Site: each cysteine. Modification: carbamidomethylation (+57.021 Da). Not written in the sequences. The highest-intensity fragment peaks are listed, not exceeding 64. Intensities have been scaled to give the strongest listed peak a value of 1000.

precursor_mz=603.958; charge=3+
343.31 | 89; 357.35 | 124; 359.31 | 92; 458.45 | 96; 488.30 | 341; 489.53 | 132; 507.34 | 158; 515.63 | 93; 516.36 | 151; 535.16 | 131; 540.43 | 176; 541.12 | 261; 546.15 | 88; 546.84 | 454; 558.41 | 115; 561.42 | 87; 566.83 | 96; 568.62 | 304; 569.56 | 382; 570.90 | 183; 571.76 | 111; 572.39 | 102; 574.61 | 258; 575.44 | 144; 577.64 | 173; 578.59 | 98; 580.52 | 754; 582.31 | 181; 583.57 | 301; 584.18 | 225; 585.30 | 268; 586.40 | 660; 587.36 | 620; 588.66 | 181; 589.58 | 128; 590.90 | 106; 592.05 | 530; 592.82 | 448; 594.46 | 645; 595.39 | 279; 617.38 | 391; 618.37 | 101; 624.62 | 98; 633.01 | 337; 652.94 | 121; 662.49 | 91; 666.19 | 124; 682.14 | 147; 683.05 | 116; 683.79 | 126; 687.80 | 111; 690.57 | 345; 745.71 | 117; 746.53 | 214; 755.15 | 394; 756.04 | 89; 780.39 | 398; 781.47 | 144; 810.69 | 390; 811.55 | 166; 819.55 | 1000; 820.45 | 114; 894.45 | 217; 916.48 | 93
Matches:
- ATEEDKNKNYEEALR: secure
Mods: none; Monoisotopic mass: 1808.8541 Da; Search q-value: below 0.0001; Order taken from the database: N7-K8, A13-R15
Assignments: 359.31 [y3], 488.30 [y4], 617.38 [y5], 780.39 [y6], 894.45 [y7], 568.62 [y9++], 633.01 [y10++], 690.57 [y11++], 755.15 [y12++], 819.55 [y13++], 546.84 [y13+++], 580.52 [y14+++], 916.48 [b8], 546.15 [b5 or b14+++], 618.37 [y5 iso1], 781.47 [y6 iso1]

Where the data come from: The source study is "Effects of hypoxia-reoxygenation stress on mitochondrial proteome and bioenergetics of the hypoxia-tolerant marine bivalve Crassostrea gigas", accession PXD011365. The sample analysed here came from Magallana gigas. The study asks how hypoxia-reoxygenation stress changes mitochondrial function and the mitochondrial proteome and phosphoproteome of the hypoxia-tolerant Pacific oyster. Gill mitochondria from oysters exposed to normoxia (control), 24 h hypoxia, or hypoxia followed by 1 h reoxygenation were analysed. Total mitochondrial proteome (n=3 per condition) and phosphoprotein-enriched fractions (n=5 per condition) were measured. The sample: material: gill mitochondria; extract: phosphoprotein-enriched mitochondrial proteins. Digest: trypsin. Low-resolution MS/MS; allow 0.5 m/z on fragment masses.